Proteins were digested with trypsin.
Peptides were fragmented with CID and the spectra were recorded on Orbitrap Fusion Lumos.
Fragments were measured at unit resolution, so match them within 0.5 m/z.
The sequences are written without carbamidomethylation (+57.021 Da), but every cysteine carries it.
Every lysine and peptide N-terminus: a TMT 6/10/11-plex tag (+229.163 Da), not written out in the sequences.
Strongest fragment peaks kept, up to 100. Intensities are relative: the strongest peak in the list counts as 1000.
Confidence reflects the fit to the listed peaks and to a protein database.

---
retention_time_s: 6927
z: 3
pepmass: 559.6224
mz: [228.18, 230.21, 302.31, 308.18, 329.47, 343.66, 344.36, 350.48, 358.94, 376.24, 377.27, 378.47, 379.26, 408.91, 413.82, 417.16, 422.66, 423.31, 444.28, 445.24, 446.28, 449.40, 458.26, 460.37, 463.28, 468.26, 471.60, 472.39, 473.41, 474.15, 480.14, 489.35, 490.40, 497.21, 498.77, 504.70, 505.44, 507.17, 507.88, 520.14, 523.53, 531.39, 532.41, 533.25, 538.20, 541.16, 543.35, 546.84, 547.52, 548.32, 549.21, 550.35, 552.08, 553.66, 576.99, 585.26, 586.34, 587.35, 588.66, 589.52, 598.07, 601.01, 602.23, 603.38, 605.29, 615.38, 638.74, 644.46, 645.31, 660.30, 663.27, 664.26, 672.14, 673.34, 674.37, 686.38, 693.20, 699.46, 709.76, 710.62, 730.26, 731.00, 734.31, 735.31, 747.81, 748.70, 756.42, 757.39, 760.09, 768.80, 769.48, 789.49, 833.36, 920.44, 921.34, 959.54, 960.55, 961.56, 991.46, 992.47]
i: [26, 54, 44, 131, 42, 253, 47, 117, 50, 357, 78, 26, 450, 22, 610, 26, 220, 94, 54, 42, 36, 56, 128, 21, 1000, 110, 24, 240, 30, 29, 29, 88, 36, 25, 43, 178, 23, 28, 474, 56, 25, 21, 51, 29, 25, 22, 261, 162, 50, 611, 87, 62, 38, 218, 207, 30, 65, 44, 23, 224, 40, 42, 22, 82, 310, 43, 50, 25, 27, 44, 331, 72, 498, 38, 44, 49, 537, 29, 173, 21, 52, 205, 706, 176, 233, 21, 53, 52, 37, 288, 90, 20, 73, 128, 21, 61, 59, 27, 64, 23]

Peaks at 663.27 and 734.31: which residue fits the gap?
The peaks are 71.04 apart, matching alanine (A) with residue mass 71.04.

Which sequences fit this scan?
THFAASVADPERF
Probability correct: 0.99

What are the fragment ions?
548.32 = y4, 663.27 = y5, 734.31 = y6, 833.36 = y7, 920.44 = y8, 991.46 = y9, 605.29 = y11²⁺, 468.26 = b2, 615.38 = b3, 308.18 = b3²⁺, 686.38 = b4, 343.66 = b4²⁺, 379.26 = b5²⁺, 422.66 = b6²⁺, 472.39 = b7²⁺, 507.88 = b8²⁺, 504.70 = b12³⁺, 413.82 = b6-H2O²⁺, 463.28 = b7-H2O²⁺, 553.66 = prec-H2O³⁺, 549.21 = y4+i, 664.26 = y5+i, 735.31 = y6+i, 921.34 = y8+i, 992.47 = y9+i

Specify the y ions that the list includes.
y4, y5, y6, y7, y8, y9 and y11.

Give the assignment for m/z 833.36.
At m/z 833.36: y7, corresponding to the last 7 residues (VADPERF), charge 1+.